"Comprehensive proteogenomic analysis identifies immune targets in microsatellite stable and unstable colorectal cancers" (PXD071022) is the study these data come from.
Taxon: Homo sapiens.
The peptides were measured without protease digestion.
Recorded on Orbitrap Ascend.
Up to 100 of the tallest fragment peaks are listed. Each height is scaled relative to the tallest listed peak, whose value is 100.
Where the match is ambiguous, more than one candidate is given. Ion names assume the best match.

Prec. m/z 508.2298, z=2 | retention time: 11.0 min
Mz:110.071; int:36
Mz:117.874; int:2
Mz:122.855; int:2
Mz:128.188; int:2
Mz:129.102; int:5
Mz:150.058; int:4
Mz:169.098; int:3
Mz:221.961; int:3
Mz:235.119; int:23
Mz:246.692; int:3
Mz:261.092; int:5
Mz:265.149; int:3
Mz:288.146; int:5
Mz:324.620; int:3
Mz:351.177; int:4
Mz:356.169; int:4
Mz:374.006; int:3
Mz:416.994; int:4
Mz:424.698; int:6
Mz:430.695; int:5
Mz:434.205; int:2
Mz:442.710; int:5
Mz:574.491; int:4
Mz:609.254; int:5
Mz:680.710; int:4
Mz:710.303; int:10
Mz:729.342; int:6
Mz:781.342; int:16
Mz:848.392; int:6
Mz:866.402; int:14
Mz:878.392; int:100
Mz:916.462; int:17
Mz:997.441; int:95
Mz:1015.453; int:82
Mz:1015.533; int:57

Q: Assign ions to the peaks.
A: 150.058 is y1, 609.254 is y5, 710.303 is y6, 781.342 is y7, 878.392 is y8, 235.119 is b2, 866.402 is b8, 261.092 is y2-H2O, 430.695 is y8-H2O^2, 288.146 is b3-H2O, 848.392 is b8-H2O, 424.698 is b8-H2O^2, 1015.453 is precursor, 169.098 is int PA, 110.071 is immonium H

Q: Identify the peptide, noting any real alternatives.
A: HPATKDSEM
Probability: 0.99

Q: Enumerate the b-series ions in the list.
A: b2 and b8.

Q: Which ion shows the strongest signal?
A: The ion y8 gives the peak at m/z 878.392; it corresponds to the last 8 residues (PATKDSEM), charge 1+.

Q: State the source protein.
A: BCL-6 corepressor (BCOR, Q6W2J9), residues 1035 to 1043.